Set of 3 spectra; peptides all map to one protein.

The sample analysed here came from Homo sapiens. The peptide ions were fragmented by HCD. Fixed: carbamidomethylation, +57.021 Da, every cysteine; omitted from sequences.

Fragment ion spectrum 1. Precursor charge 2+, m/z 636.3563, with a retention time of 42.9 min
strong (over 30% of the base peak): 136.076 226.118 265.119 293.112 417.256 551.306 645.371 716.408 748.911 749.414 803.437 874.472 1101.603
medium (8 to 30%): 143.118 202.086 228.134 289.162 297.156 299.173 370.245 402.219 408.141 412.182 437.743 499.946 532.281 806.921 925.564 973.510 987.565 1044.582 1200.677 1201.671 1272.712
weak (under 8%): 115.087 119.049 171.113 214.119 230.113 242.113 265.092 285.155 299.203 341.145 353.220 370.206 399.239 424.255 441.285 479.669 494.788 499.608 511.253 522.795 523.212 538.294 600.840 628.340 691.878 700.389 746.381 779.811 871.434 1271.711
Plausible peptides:
  AVGGLASALDNRK | 99%
Peak identities: 143.118 (a_2) | 171.113 (b_2) | 214.119 (internal VGG) | 228.134 (b_3) | 230.113 (internal ASA) | 285.155 (b_4) | 299.173 (internal GGLA) | 402.219 (y_7++) | 417.256 (y_3) | 437.743 (y_8++) | 522.795 (y_10++) | 532.281 (y_4) | 538.294 (b_7-H2O) | 551.306 (y_11++) | 600.840 (y_12++) | 628.340 (y_5-NH3) | 645.371 (y_5) | 716.408 (y_6) | 803.437 (y_7) | 874.472 (y_8) | 987.565 (y_9) | 1044.582 (y_10) | 1101.603 (y_11) | 1200.677 (y_12) | 1201.671 (y_12 13C) | 1271.711 (p)

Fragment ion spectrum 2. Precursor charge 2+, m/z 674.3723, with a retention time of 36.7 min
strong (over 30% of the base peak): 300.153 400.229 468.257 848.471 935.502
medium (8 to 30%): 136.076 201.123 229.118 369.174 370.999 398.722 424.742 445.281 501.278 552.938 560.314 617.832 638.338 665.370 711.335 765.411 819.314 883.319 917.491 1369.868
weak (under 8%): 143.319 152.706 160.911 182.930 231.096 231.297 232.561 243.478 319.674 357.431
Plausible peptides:
  LDALSPIHTPQR | 99%
Peak identities: 201.123 (a_2) | 229.118 (b_2) | 300.153 (b_3) | 400.229 (y_3) | 424.742 (y_7++) | 468.257 (y_8++) | 501.278 (y_4) | 560.314 (y_10++) | 617.832 (y_11++) | 638.338 (y_5) | 665.370 (p-H2O++) | 848.471 (y_7) | 917.491 (y_8-H2O) | 935.502 (y_8)

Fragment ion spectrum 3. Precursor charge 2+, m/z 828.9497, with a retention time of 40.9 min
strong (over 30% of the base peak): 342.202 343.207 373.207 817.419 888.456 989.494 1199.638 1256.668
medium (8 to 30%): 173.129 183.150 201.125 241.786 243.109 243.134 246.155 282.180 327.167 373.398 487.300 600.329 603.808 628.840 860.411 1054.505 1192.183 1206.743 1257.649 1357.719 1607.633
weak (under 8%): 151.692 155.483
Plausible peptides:
  LSVTGPITANSEQIAR | 99%
Peak identities: 173.129 (a_2) | 201.125 (b_2) | 246.155 (y_2) | 282.180 (b_3-H2O) | 487.300 (y_4) | 600.329 (y_11++) | 628.840 (y_12++) | 817.419 (y_7) | 888.456 (y_8) | 989.494 (y_9) | 1199.638 (y_11) | 1256.668 (y_12) | 1357.719 (y_13)

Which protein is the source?
TOM1-like protein 2 (TOM1L2, Q6ZVM7).

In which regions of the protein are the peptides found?
LDALSPIHTPQR (156-167), LSVTGPITANSEQIAR (208-223), AVGGLASALDNRK (409-421).

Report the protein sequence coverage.
Out of 507 residues, 41; that is 8%.